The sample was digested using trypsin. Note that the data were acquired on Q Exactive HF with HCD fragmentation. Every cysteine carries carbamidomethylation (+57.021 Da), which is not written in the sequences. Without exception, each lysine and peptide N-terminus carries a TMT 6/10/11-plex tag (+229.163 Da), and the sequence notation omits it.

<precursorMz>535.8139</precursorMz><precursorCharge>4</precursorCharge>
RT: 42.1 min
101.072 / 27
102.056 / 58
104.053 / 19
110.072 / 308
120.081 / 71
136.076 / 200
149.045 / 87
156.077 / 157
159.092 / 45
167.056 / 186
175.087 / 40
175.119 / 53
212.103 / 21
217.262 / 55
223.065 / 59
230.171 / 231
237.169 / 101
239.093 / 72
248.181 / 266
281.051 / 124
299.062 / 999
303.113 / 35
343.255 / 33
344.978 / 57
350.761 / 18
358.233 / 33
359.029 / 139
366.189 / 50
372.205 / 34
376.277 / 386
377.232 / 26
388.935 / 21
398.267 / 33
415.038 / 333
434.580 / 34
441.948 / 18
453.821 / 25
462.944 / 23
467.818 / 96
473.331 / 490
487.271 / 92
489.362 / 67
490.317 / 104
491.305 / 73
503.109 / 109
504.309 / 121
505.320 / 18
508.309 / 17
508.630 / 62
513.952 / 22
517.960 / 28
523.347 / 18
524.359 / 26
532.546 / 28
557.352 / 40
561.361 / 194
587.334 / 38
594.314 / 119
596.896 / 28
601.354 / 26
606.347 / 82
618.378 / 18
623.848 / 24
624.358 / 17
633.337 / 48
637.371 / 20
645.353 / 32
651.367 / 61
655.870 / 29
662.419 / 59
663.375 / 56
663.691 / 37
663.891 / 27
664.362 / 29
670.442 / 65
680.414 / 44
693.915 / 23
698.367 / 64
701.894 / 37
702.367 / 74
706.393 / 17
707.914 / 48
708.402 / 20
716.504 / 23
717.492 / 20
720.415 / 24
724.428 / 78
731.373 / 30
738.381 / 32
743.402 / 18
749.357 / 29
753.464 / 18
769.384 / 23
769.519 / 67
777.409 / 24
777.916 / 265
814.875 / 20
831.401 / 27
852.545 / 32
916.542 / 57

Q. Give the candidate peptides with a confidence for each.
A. {"FLAYEDKNDIPK": "99%"}

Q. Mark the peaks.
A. 376.277: y1 | 473.331: y2 | 237.169: y2++ | 490.317: b2 | 561.361: b3 | 724.428: b4 | 663.375: b7++ | 777.916: b9++ | 587.334: int(DKN) | 702.367: int(DKND) | 102.056: E immonium | 120.081: F immonium | 136.076: Y immonium | 230.171: tag ion